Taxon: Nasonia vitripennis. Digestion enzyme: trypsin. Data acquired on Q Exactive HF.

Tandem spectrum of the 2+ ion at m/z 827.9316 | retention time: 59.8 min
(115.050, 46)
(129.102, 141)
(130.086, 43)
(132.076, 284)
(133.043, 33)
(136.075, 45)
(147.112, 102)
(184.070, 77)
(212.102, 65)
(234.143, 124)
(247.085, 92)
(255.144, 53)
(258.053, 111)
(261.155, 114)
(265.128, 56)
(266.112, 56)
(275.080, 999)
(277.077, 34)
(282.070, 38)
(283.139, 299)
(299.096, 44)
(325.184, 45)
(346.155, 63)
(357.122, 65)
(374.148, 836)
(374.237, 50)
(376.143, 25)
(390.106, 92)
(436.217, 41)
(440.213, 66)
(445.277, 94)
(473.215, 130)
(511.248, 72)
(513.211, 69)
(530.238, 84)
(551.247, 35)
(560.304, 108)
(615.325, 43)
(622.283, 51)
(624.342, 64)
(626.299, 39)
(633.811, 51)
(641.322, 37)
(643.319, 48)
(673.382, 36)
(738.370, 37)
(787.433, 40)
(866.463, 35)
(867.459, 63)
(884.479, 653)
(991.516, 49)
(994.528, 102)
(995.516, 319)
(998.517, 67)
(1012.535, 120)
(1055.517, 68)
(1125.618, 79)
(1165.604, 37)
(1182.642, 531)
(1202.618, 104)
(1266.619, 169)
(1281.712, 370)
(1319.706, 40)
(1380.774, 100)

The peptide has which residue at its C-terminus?
Lysine, i.e. K.

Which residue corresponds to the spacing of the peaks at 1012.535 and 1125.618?
Gap: 113.083 | Match: leucine or isoleucine (L/I) | Residue mass: 113.084

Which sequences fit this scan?
1. NC[Carbamidomethyl]VVGIQPNIDAINK | high, 99%

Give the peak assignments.
y1	147.112
y2	261.155
y3	374.237
y4	445.277
y5	560.304
y6	673.382
y7	787.433
y8	884.479
y9	1012.535
y10	1125.618
y11	1182.642
y12	1281.712
y13	1380.774
b2	275.080
b3	374.148
b4	473.215
b5	530.238
b6	643.319
y1-H2O	129.102
y1-NH3	130.086
y8-H2O	866.463
y8-NH3	867.459
y9-H2O	994.528
y9-NH3	995.516
y11-NH3	1165.604
b2-NH3	258.053
b3-NH3	357.122
b5-NH3	513.211
b6-NH3	626.299
a2	247.085
a3	346.155
a6	615.325
PN internal	212.102
PNI internal	325.184
PNID internal	440.213
PNIDA internal	511.248
imm. C(cam)	133.043

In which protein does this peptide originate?
fumarate hydratase (A0A7M7TBK3), residues 431 to 445; it is shared, with other genes numbering 3.

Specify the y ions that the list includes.
y1, y2, y3, y4, y5, y6, y7, y8, y9, y10, y11, y12 and y13.

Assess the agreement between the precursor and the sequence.
Error -1.3 ppm vs. calculated m/z 827.9327.